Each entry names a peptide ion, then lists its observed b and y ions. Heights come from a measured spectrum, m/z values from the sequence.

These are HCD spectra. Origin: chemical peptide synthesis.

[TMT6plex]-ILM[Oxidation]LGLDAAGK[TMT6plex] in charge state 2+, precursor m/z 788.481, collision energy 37
343.25 100 b1
376.28 22 y1
433.30 46 y2
456.34 69 b2
504.33 31 y3
575.37 94 y4
603.37 26 b3
690.40 36 y5
716.46 8 b4
773.48 8 b5
803.48 17 y6
860.50 63 y7
886.56 3 b6
973.59 34 y8
1001.59 12 b7
1072.63 4 b8
1120.62 5 y9
1143.66 4 b9
1200.69 2 b10
1233.71 6 y10

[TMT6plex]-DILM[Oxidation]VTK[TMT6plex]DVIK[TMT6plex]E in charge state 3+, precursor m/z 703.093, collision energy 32
148.06 5 y1
345.20 45 b1
458.28 27 b2
505.32 27 y2
571.37 23 b3
595.38 23 y6++
618.40 27 y3
638.39 18 b7++
645.91 41 y7++
695.44 32 y8++
695.90 100 b8++
717.47 59 y4
745.44 27 b9++
768.96 14 y9++
801.98 27 b10++
817.47 9 b5
825.50 14 y10++
832.50 27 y5
882.04 18 y11++

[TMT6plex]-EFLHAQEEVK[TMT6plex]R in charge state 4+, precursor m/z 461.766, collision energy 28
175.12 10 y1
316.23 14 y3++
359.21 5 b1
378.72 62 b4++
380.75 14 y4++
409.23 67 y8+++
414.23 14 b5++
445.27 10 y5++
478.26 5 b6++
506.28 24 b2
509.30 38 y6++
542.78 5 b7++
544.82 100 y7++
557.32 10 b10+++
607.31 5 b8++
613.35 19 y8++
619.37 38 b3

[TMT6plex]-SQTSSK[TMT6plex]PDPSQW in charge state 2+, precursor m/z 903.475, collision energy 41
205.10 2 y1
317.20 12 b1
333.16 2 y2
445.26 12 b2
517.24 6 y4
539.32 17 b6++
546.31 10 b3
587.85 2 b7++
633.34 11 b4
645.36 100 b8++
693.89 1 b9++
720.37 11 b5
729.32 4 y6
737.40 20 b10++
801.43 2 b11++
1077.63 2 b6
1086.58 2 y7
1289.71 3 b8

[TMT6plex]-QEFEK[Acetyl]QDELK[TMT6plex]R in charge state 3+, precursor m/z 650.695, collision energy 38
120.08 6 immonium F
175.12 51 y1
266.69 3 y2++
323.23 24 y3++
358.23 32 b1
387.76 100 y4++
445.27 5 y5++
467.25 3 b5++
487.27 34 b2
509.30 4 y6++
532.38 2 y2
594.35 27 y7++
634.34 20 b3
645.46 3 y3
658.87 4 y8++
732.41 15 y9++
763.38 28 b4
774.50 8 y4
796.93 14 y10++
888.48 18 b10++
933.49 10 b5
1017.59 3 y6
1061.55 3 b6
1176.57 13 b7
1187.69 3 y7
1305.62 4 b8
1316.74 2 y8
1418.70 2 b9
1463.81 1 y9

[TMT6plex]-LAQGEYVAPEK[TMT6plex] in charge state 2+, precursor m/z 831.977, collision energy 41
343.25 70 b1
376.28 57 y1
414.29 52 b2
505.32 10 y2
542.35 32 b3
599.37 21 b4
602.37 100 y3
673.41 46 y4
728.41 82 b5
772.48 10 y5
891.48 61 b6
935.54 5 y6
990.55 25 b7
1061.58 15 b8
1121.60 4 y8
1320.70 2 y10